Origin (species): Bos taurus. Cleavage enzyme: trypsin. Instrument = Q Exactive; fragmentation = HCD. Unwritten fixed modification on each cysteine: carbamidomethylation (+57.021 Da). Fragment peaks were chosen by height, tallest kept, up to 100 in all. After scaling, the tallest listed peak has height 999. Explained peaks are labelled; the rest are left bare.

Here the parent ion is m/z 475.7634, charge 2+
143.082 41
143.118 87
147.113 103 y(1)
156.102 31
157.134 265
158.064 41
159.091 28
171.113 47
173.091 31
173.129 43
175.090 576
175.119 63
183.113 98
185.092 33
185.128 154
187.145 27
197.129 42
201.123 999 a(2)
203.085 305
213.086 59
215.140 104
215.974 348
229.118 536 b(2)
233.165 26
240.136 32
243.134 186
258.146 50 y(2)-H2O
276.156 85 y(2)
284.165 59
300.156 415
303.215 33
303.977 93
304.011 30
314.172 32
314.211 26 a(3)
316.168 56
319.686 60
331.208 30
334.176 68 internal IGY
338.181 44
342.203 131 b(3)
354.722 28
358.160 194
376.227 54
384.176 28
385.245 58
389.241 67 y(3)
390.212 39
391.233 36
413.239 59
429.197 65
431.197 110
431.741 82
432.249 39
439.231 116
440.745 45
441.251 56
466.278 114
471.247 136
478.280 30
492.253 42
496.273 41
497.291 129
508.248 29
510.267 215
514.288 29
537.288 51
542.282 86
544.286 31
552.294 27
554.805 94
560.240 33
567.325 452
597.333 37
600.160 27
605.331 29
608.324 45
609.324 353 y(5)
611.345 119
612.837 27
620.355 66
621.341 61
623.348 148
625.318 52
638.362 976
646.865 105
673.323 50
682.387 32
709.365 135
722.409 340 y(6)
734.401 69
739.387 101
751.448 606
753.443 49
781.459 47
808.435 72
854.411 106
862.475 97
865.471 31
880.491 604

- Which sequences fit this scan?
  DLIGYLEK
Confidence: confident
Probably co-isolated: MALDIEIATYRK (3+), giving b(2) 203.085, y(2) 303.215, b(3) 316.168, b(4) 431.197, y(3) 466.278, y(4) 567.325, y(5) 638.362, b(6) 673.323, y(6) 751.448, y(7) 880.491